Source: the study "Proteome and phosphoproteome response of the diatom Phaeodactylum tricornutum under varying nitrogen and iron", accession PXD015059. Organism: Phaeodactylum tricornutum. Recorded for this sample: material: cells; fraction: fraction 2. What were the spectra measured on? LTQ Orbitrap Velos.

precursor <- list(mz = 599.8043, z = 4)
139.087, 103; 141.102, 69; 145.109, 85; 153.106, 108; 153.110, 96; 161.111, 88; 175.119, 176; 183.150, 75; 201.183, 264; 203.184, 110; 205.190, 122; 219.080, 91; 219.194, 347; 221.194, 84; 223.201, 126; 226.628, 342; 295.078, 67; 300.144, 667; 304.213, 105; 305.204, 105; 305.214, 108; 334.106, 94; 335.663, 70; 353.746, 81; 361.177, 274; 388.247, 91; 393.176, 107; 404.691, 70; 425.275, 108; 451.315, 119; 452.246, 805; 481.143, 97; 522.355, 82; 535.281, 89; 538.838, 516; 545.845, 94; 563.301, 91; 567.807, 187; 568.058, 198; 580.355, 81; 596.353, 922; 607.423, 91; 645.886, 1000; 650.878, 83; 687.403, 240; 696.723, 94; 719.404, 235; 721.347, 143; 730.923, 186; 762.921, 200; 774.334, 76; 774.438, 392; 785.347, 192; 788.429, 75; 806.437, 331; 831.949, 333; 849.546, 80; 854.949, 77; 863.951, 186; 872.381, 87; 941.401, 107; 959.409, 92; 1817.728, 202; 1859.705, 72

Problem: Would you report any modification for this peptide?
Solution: Yes. What should be reported: an iTRAQ 8-plex tag on the N-terminus, oxidation on M1, oxidation on M2, oxidation on M7 and an iTRAQ 8-plex tag on K14.

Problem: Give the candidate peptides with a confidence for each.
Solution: [iTRAQ8plex]-M[Oxidation]M[Oxidation]ADSSM[Oxidation]VDNILEK[iTRAQ8plex]R (confidence 99%)

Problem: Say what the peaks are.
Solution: 175.119 = y1; 219.080 = int(M[Oxidation]A); 304.213 = y2^2+; 305.214 = cleaved tag; 334.106 = int(M[Oxidation]AD); 425.275 = y4^2+; 452.246 = b1; 535.281 = b2-CH4SO; 538.838 = y6^2+; 596.353 = y7^2+; 607.423 = y2; 645.886 = y8^2+; 687.403 = y9-CH4SO^2+; 719.404 = y9^2+; 721.347 = b4-CH4SO; 730.923 = y10-CH4SO^2+; 762.921 = y10^2+; 774.438 = y11-CH4SO^2+; 785.347 = b4; 806.437 = y11^2+; 831.949 = y12-CH4SO^2+; 849.546 = y4; 854.949 = y12-H2O^2+; 863.951 = y12^2+; 872.381 = b5; 941.401 = b6-H2O; 959.409 = b6